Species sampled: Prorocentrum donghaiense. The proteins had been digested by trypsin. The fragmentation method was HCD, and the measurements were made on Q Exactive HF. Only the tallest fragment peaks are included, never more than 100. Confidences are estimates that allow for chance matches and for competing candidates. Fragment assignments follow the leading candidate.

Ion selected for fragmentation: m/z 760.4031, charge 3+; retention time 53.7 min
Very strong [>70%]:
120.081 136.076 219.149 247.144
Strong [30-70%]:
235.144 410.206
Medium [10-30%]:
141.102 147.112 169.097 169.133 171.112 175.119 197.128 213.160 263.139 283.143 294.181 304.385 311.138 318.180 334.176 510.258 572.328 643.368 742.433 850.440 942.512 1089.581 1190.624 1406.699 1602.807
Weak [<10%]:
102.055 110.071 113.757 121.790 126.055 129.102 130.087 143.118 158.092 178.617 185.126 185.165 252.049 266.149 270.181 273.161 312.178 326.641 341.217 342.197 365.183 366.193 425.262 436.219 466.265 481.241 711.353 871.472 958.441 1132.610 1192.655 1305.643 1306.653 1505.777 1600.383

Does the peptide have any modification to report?
No, none.

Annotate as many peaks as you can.
175.119 [y1], 312.178 [y2], 425.262 [y3], 572.328 [y4], 643.368 [y5], 742.433 [y6], 871.472 [y7], 942.512 [y8], 1305.643 [y11], 1406.699 [y12], 1505.777 [y13], 1602.807 [y14], 850.440 [y15++], 247.144 [b2], 410.206 [b3], 1190.624 [b11], 158.092 [y1-NH3], 219.149 [a2], 141.102 [int. AP-CO], 143.118 [int. VA-CO], 169.097 [int. AP], 169.133 [int. PV-CO], 171.112 [int. VA], 197.128 [int. PV], 235.144 [int. YV-CO], 263.139 [int. YV], 266.149 [int. APP], 283.143 [int. FY-CO], 294.181 [int. PPV], 311.138 [int. FY], 318.180 [int. VAF], 334.176 [int. YVA], 481.241 [int. FYVA], 102.055 [E immonium], 110.071 [H immonium], 120.081 [F immonium], 136.076 [Y immonium], 1306.653 [y11 isotope]

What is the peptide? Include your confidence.
VFYVAPPVTDTFAEVAFLHR, confident, 99%